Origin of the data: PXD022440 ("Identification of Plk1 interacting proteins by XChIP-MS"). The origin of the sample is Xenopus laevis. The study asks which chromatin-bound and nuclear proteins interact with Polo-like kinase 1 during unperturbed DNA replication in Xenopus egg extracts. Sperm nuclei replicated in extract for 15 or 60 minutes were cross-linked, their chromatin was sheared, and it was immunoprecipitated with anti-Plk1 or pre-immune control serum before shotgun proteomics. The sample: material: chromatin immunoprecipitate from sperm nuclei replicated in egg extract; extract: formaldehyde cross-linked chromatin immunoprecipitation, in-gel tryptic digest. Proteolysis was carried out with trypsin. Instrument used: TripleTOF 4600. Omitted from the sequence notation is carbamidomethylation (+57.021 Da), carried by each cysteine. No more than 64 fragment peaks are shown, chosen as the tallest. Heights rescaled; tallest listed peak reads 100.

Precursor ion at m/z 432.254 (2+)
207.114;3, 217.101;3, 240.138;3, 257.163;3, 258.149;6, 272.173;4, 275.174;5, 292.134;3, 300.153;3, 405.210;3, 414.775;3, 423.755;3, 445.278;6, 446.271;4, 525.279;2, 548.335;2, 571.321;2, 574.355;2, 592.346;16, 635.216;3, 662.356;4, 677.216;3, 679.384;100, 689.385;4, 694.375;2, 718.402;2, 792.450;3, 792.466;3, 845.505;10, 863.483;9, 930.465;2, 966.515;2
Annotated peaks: 275.17 is y2 +QK, 445.28 is y4 +GI, 592.35 is y5 +F, 679.38 is y6 +S, 792.47 is y7 +L, 257.16 is y2-H2O, 258.15 is y2-NH3, 662.36 is y6-NH3, 571.32 is b6-H2O
Best match: ALSFGIQK
Est. probability: 99%
Could also be: none in contention
Modified residues: none; Formula: C40H66N10O11; Intensity explained: 67%; Measured neutral mass: 862.493 Da; Residues the ladder does not order: G5-I6, Q7-K8